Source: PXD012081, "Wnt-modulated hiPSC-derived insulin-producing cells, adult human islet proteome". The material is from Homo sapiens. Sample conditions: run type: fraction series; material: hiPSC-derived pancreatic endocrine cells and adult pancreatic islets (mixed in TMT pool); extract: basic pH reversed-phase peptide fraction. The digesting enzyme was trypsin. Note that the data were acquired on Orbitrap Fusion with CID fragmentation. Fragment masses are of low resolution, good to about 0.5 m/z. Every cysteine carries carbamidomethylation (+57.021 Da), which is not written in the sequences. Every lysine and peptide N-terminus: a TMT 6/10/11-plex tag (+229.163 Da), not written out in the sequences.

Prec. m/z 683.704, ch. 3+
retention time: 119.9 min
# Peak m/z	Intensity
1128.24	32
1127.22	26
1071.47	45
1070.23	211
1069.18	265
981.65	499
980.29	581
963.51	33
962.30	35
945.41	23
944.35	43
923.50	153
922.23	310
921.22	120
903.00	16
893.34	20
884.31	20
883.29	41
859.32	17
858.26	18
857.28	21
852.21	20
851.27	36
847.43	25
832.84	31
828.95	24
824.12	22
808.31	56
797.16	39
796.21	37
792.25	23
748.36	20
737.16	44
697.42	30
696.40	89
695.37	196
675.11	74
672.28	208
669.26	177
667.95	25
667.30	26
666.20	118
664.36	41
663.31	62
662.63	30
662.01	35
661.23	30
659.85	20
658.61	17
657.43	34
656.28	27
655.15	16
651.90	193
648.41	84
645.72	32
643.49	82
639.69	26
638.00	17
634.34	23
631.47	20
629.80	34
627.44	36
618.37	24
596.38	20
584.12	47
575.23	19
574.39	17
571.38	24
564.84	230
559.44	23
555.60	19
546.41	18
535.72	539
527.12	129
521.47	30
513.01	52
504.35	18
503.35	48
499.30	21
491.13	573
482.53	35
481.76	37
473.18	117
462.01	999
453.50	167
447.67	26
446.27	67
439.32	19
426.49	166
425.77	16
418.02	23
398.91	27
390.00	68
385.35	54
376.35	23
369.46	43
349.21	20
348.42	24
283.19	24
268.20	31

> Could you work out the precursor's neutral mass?
M = (m/z − 1.00728) × 3 = 2048.090 Da.

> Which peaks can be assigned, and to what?
y6 = 695.37, y7 = 796.21, y8 = 883.29, y9 = 980.29, y9²⁺ = 491.13, b4 = 666.20, b5 = 737.16, b6 = 851.27, b7 = 922.23, b8²⁺ = 535.72, b4 iso1 = 667.30, y6 iso1 = 696.40, b6 iso1 = 852.21, y8 iso1 = 884.31

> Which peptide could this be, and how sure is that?
SSVYANAFPSTPVNPLR
Confidence: high, 99%
Next best: none found

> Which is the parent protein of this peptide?
Maltase-glucoamylase (MGAM, O43451), residues 1023 to 1039.